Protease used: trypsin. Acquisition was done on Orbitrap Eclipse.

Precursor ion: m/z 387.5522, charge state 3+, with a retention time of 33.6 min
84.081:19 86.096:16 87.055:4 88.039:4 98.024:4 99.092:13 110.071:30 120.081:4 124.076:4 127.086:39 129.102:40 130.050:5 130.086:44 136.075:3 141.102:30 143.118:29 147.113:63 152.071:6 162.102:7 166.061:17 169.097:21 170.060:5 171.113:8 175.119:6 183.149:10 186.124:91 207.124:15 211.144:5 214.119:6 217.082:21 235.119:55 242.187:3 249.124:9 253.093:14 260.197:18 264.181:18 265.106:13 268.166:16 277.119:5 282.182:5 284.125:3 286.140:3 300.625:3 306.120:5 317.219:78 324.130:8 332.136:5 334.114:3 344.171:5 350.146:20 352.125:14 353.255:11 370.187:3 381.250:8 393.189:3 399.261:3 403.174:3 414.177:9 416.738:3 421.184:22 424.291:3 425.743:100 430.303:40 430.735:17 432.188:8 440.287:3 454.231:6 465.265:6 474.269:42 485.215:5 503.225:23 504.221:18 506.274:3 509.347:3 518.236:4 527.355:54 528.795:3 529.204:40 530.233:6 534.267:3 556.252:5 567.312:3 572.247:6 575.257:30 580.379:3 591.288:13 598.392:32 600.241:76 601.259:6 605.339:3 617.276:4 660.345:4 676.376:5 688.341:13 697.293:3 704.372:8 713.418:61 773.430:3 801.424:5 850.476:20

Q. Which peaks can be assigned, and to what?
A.
84.08: imm K-NH3
86.10: imm L/I
87.06: a1
88.04: imm D
110.07: imm H
129.10: y1-H2O
130.09: y1-NH3
141.10: internal-AP-CO
143.12: internal-LG-CO
147.11: y1
169.10: internal-AP
171.11: internal-LG
183.15: internal-PL-CO
186.12: a2
207.12: internal-PH-CO
211.14: internal-PL
214.12: b2
235.12: internal-PH
242.19: y2-H2O
253.09: internal-HD
260.20: y2
264.18: y5++
268.17: internal-PLG
282.18: internal-APL
284.13: internal-DAP
317.22: y3
324.13: internal-HDA
350.15: internal-PHD
381.25: internal-PLGL
416.74: y8-H2O++
421.18: internal-PHDA
425.74: y8++
430.30: y4
465.27: y9-H2O++
474.27: y9++
518.24: internal-PHDAP
527.36: y5
598.39: y6
713.42: y7
850.48: y8

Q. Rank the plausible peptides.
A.
1) NVPHDAPLGLK (99%)

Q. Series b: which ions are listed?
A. b2.

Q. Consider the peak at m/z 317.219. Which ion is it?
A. The peak at m/z 317.219 is y3: the last 3 residues (GLK), charge 1+.

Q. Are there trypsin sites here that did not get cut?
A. There are none.